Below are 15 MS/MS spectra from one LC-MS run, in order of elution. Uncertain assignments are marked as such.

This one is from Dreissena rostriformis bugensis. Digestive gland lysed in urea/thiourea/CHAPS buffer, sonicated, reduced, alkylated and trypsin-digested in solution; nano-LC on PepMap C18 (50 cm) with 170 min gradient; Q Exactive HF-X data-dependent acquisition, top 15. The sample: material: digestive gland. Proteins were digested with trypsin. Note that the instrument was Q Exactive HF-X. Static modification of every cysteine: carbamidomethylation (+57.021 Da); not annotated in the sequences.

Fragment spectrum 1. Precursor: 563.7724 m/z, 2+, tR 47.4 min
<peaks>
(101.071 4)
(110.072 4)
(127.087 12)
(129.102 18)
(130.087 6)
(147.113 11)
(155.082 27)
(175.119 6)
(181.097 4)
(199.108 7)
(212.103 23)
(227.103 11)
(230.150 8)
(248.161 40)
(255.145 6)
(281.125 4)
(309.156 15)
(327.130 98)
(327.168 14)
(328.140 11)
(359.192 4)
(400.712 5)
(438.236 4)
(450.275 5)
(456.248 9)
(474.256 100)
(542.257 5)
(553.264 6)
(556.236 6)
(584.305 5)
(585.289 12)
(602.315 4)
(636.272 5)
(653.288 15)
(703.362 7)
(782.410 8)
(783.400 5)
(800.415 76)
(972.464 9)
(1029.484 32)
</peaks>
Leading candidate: PGGDPTQPETK
Conf.: high
Peak labels: [(147.113, "y_1+ +K"), (248.161, "y_2+ +T"), (474.256, "y_4+ +PE"), (602.315, "y_5+ +Q"), (703.362, "y_6+ +T"), (800.415, "y_7+ +P"), (400.712, "y_7++"), (972.464, "y_9+ +GD"), (1029.484, "y_10+ +G"), (155.082, "b_2+ +PG"), (212.103, "b_3+ +G"), (327.130, "b_4+ +D"), (653.288, "b_7+ +PTQ"), (129.102, "y_1-H2O+"), (130.087, "y_1-NH3+"), (230.150, "y_2-H2O+"), (359.192, "y_3-H2O+"), (456.248, "y_4-H2O+"), (584.305, "y_5-H2O+"), (585.289, "y_5-NH3+"), (782.410, "y_7-H2O+"), (127.087, "a_2+"), (181.097, "int(PT-H2O)"), (199.108, "int(PT)"), (227.103, "int(PE)"), (309.156, "int(PTQ-H2O)"), (327.168, "int(PTQ)"), (553.264, "int(PTQPE)"), (101.071, "imm(Q)")]

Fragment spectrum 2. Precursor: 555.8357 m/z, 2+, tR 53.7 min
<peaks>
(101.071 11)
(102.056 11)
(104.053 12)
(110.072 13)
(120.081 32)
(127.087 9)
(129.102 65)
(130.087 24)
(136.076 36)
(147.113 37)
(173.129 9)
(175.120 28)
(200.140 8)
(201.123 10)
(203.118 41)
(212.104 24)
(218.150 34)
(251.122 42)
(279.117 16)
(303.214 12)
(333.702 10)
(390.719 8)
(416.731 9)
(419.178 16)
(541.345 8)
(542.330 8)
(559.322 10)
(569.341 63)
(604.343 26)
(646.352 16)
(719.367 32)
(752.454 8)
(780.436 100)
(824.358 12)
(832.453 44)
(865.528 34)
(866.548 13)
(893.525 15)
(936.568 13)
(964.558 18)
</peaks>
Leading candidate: no confident match

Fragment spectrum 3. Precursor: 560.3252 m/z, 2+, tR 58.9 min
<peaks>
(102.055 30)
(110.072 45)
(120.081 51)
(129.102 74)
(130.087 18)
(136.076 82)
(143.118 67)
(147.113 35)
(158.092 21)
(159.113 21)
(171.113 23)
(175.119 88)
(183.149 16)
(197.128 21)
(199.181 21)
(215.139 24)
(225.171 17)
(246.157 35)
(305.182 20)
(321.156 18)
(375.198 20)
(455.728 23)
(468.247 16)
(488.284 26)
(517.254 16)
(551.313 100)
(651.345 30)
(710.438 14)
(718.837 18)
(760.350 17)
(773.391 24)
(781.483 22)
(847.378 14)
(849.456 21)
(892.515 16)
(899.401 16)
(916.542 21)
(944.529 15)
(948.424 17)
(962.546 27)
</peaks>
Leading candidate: RINLGVGAYR at M+1
Conf.: high
Peak labels: [(175.119, "y_1+ +R"), (849.456, "y_8+"), (962.546, "y_9+ +I"), (710.438, "b_7+"), (781.483, "b_8+ +A"), (944.529, "b_9+ +Y"), (158.092, "y_1-NH3+"), (321.156, "y_2-NH3+"), (916.542, "a_9+"), (551.313, "parent-NH3++"), (136.076, "imm(Y)")]

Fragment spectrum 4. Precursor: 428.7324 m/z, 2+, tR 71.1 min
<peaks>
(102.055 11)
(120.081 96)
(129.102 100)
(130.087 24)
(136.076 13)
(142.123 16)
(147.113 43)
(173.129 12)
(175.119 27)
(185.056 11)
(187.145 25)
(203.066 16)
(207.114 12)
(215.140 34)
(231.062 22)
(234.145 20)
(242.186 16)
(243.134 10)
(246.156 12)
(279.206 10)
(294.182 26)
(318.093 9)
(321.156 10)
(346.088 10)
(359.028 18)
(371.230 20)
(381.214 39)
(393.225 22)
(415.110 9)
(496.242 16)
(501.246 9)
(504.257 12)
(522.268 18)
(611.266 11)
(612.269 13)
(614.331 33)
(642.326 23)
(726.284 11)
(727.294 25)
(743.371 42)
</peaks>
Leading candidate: LTGGFFSK
Conf.: high
Peak labels: [(147.113, "y_1+ +K"), (234.145, "y_2+ +S"), (381.214, "y_3+ +F"), (642.326, "y_6+ +GGF"), (743.371, "y_7+ +T"), (215.140, "b_2+ +LT"), (129.102, "y_1-H2O+"), (130.087, "y_1-NH3+"), (187.145, "a_2+"), (120.081, "imm(F)")]

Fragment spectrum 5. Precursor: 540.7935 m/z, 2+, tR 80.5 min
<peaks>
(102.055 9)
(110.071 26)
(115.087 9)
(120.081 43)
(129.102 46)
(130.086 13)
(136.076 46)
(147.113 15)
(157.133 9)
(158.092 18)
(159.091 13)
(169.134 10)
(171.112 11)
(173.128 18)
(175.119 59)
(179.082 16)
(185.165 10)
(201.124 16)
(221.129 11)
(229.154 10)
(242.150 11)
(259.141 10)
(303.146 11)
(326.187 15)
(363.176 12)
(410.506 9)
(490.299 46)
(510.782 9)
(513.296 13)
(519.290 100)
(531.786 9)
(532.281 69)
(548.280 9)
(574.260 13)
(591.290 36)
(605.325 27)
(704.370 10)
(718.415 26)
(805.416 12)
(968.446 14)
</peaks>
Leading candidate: [Carbamyl]-YRLDLTTR
Conf.: fairly high
Peak labels: [(175.119, "y_1+ +R"), (490.299, "y_4+ +LTT"), (605.325, "y_5+ +D"), (718.415, "y_6+ +L"), (363.176, "b_2+ +[Carbamyl]-YR"), (591.290, "b_4+ +LD"), (704.370, "b_5+ +L"), (805.416, "b_6+ +T"), (158.092, "y_1-NH3+"), (259.141, "y_2-NH3+"), (574.260, "b_4-NH3+"), (179.082, "a_1+"), (531.786, "parent-H2O++"), (532.281, "parent-NH3++"), (136.076, "imm(Y)")]

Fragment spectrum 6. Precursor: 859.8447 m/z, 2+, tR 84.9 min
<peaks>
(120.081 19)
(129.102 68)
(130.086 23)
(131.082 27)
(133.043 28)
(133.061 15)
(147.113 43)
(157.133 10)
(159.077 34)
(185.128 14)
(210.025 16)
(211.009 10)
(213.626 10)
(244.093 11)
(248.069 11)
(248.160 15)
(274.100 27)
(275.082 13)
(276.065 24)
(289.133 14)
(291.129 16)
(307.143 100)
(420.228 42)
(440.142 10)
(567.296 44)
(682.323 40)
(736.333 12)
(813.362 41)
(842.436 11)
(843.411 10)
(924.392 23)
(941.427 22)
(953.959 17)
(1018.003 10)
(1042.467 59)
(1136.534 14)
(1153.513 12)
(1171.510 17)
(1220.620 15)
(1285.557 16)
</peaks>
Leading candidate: unknown

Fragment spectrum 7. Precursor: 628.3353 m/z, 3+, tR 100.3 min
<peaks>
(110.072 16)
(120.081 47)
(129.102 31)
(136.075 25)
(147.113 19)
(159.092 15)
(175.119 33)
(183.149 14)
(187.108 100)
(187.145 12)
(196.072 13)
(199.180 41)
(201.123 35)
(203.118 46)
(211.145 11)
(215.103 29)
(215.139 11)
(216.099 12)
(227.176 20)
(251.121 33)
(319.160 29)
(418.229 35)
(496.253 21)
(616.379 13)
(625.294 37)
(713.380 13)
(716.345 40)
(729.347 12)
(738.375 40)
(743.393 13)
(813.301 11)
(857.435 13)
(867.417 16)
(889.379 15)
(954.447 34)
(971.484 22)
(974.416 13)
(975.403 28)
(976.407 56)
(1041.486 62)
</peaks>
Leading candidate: LINTVGDVVNNDPIVGDK at M+1
Conf.: fairly high
Peak labels: [(147.113, "y_1+ +K"), (319.160, "y_3+ +GD"), (418.229, "y_4+ +V"), (743.393, "y_7+ +DPI"), (857.435, "y_8+ +N"), (971.484, "y_9+ +N"), (227.176, "b_2+ +LI"), (713.380, "b_7+"), (129.102, "y_1-H2O+"), (954.447, "y_9-NH3+"), (199.180, "a_2+")]

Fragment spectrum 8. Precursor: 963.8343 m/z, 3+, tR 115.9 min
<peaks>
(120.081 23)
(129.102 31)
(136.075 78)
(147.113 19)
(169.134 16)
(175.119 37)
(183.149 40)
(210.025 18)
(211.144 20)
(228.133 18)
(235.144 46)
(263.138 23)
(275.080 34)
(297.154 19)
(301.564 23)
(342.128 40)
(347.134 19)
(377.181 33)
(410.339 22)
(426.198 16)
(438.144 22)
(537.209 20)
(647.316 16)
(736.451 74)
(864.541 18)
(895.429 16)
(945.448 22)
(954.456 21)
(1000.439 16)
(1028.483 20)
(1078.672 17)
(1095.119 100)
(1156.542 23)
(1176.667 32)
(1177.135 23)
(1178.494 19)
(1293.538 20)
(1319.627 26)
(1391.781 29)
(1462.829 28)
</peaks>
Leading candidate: YVNCYPTALNMVASGAVNVKPLITHR at M+1
Conf.: fairly high
Peak labels: [(175.119, "y_1+ +R"), (736.451, "y_6+"), (864.541, "y_7+ +K"), (1462.829, "y_14+"), (1095.119, "y_21++"), (1176.667, "y_22++ +Y"), (263.138, "b_2+ +YV"), (377.181, "b_3+ +N"), (537.209, "b_4+ +C"), (235.144, "a_2+"), (183.149, "int(PL-CO)"), (211.144, "int(PL)"), (228.133, "int(LN)"), (275.080, "int(NC)"), (438.144, "int(NCY)"), (136.075, "imm(Y)")]

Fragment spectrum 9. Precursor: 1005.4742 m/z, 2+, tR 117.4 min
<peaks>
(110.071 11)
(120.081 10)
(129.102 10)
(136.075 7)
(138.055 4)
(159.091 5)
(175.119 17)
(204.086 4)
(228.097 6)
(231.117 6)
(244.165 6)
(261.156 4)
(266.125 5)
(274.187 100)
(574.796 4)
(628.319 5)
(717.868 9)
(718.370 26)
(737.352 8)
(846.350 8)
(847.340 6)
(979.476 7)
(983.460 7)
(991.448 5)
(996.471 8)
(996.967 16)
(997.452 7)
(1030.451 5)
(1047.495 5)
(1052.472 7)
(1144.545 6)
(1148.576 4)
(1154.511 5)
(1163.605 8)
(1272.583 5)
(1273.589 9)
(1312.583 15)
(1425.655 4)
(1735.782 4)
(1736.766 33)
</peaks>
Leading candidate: [Carbamyl]-ANMTDRDAIIEAYNDVR
Conf.: very low
Peak labels: [(175.119, "y_1+ +R"), (274.187, "y_2+ +V"), (737.352, "y_6+"), (979.476, "y_8+ +IE"), (1163.605, "y_10+ +AI"), (717.868, "y_12++ +RD"), (847.340, "b_7+"), (1144.545, "b_10+ +AII"), (1273.589, "b_11+ +E"), (1736.766, "b_15+"), (996.471, "parent-H2O++"), (996.967, "parent-NH3++"), (136.075, "imm(Y)")]

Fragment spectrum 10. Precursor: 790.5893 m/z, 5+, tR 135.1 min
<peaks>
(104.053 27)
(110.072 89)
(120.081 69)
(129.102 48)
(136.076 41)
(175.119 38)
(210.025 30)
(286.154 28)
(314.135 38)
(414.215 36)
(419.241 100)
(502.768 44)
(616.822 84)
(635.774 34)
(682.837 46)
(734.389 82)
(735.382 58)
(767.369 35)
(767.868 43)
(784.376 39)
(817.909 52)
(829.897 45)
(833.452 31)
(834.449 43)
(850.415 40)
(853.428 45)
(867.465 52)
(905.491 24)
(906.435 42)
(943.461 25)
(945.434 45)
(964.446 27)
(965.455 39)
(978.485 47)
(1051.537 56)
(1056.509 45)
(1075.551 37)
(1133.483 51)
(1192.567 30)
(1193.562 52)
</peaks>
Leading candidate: LTGDRNPLHIDPSFAAMGGFKQ[Deamidated]PILHGMCSFGFATR at M+1
Conf.: low
Other contenders: LTGDRNPLHIDPSFAAMGGFKQPILHGMCSFGFATR at M+2 - very low
Peak labels for the leading candidate: [(175.119, "y_1+ +R"), (945.434, "y_8+"), (1133.483, "y_10+ +GM"), (635.774, "y_11++ +H"), (1056.509, "y_19++"), (867.465, "b_8+"), (502.768, "b_9++ +H"), (616.822, "b_11++ +ID"), (817.909, "b_15++"), (853.428, "b_16++ +A"), (104.053, "imm(M)"), (110.072, "imm(H)"), (120.081, "imm(F)")]

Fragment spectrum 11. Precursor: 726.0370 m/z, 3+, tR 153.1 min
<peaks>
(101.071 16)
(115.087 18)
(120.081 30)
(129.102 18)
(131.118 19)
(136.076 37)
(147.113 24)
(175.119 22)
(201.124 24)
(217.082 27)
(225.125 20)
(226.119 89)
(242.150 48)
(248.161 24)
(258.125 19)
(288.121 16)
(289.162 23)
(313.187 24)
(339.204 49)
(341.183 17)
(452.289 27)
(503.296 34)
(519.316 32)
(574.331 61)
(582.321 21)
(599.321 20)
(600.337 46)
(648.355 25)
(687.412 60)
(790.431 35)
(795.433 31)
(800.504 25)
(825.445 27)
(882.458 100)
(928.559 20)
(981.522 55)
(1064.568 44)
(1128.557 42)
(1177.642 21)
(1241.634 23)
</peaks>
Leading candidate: SEALGDTTN[Deamidated]DLQQLLATIGGR at M+2
Conf.: medium
Other contenders: SEALGDTTNDLQ[Deamidated]QLLATIGGR at M+2 - very low
Peak labels for the leading candidate: [(175.119, "y_1+ +R"), (289.162, "y_3+ +GG"), (503.296, "y_5+ +TI"), (574.331, "y_6+ +A"), (687.412, "y_7+ +L"), (800.504, "y_8+ +L"), (928.559, "y_9+ +Q"), (217.082, "b_2+ +SE"), (288.121, "b_3+ +A"), (242.150, "int(ALG)"), (101.071, "imm(Q)")]

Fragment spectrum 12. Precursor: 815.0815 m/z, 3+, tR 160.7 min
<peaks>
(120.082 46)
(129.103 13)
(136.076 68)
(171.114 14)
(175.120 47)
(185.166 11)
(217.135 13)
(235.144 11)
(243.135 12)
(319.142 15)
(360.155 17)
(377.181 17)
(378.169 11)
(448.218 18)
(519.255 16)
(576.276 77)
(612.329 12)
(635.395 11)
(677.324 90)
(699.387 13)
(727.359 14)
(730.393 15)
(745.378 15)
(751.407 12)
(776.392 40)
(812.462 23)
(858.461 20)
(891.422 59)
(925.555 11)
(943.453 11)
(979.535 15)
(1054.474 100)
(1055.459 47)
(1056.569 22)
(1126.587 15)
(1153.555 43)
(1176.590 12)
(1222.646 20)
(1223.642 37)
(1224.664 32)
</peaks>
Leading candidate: VASTESGIIFGNIVYDVTGAASDR at M+1
Conf.: high
Peak labels: [(175.120, "y_1+ +R"), (377.181, "y_3+ +SD"), (448.218, "y_4+ +A"), (519.255, "y_5+ +A"), (576.276, "y_6+ +G"), (677.324, "y_7+ +T"), (776.392, "y_8+ +V"), (891.422, "y_9+ +D"), (1153.555, "y_11+ +VY"), (171.114, "b_2+ +VA"), (745.378, "b_8+"), (858.461, "b_9+ +I"), (1176.590, "b_12+ +FGN"), (360.155, "y_3-NH3+"), (727.359, "b_8-H2O+"), (319.142, "int(FGN)"), (378.169, "int(VYD)"), (120.082, "imm(F)"), (136.076, "imm(Y)")]

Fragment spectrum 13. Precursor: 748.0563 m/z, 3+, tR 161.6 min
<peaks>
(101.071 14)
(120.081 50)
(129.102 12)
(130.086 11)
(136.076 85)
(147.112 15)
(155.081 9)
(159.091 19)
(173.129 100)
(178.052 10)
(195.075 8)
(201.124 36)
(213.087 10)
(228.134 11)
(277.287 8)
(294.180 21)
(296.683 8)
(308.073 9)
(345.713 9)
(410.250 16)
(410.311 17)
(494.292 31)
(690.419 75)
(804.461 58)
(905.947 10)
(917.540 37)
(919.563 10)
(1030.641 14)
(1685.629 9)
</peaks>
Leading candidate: SISSGWQNTSYLINPVSLFK at M+1
Conf.: fairly high
Peak labels: [(147.112, "y_1+ +K"), (294.180, "y_2+ +F"), (494.292, "y_4+ +SL"), (690.419, "y_6+ +PV"), (345.713, "y_6++"), (804.461, "y_7+ +N"), (917.540, "y_8+ +I"), (1030.641, "y_9+ +L"), (201.124, "b_2+ +SI"), (129.102, "y_1-H2O+"), (130.086, "y_1-NH3+"), (173.129, "a_2+"), (228.134, "int(IN)"), (101.071, "imm(Q)"), (120.081, "imm(F)"), (136.076, "imm(Y)"), (159.091, "imm(W)")]

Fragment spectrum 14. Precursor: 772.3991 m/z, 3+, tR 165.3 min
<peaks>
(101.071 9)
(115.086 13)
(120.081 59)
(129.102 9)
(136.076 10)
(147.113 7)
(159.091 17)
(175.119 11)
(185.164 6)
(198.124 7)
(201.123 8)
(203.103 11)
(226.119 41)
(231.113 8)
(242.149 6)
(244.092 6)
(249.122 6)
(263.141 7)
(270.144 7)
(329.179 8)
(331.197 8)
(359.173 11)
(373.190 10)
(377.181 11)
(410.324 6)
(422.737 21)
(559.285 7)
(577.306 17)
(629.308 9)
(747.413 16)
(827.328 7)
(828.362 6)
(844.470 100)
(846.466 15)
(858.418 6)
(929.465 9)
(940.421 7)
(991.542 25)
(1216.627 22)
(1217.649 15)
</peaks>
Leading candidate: FTQISLSSSFPQFPGLTAVMR at M+1
Conf.: medium
Other contenders: FTQISLSSSFPQ[Deamidated]FPGLTAVMR - very low
Peak labels for the leading candidate: [(175.119, "y_1+ +R"), (747.413, "y_7+"), (844.470, "y_8+ +P"), (422.737, "y_8++"), (991.542, "y_9+ +F"), (1216.627, "y_11+ +PQ"), (249.122, "b_2+ +FT"), (377.181, "b_3+ +Q"), (577.306, "b_5+ +IS"), (231.113, "b_2-H2O+"), (359.173, "b_3-H2O+"), (559.285, "b_5-H2O+"), (198.124, "int(PQ-CO)"), (201.123, "int(IS)"), (226.119, "int(PQ)"), (242.149, "int(QI)"), (329.179, "int(QIS)"), (101.071, "imm(Q)"), (120.081, "imm(F)")]

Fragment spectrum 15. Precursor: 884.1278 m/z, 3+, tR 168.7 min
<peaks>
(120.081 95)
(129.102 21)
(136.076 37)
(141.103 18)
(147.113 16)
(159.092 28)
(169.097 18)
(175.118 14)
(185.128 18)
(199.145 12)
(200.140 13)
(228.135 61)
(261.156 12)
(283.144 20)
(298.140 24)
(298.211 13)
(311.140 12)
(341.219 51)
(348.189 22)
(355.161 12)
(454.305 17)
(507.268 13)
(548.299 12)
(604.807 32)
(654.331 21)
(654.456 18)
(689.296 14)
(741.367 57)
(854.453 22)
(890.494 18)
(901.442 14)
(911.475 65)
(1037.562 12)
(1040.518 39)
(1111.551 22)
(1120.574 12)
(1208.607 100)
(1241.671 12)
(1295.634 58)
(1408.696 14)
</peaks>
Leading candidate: INILVNNAAGNFLSPAEGLSFNAFR at M+1
Conf.: low
Other contenders: INILVN[Deamidated]NAAGNFLSPAEGLSFNAFR - very low; INILVNN[Deamidated]AAGNFLSPAEGLSFNAFR - very low; INILVNNAAGN[Deamidated]FLSPAEGLSFNAFR - very low
Peak labels for the leading candidate: [(175.118, "y_1+ +R"), (507.268, "y_4+ +NAF"), (654.331, "y_5+ +F"), (741.367, "y_6+ +S"), (854.453, "y_7+ +L"), (911.475, "y_8+ +G"), (1040.518, "y_9+ +E"), (1111.551, "y_10+ +A"), (1208.607, "y_11+ +P"), (604.807, "y_11++"), (1295.634, "y_12+ +S"), (228.135, "b_2+ +IN"), (341.219, "b_3+ +I"), (454.305, "b_4+ +L"), (1241.671, "b_12+"), (200.140, "a_2+"), (141.103, "int(PA-CO)"), (169.097, "int(PA)"), (298.140, "int(PAE)"), (348.189, "int(FLS)"), (355.161, "int(PAEG)"), (120.081, "imm(F)")]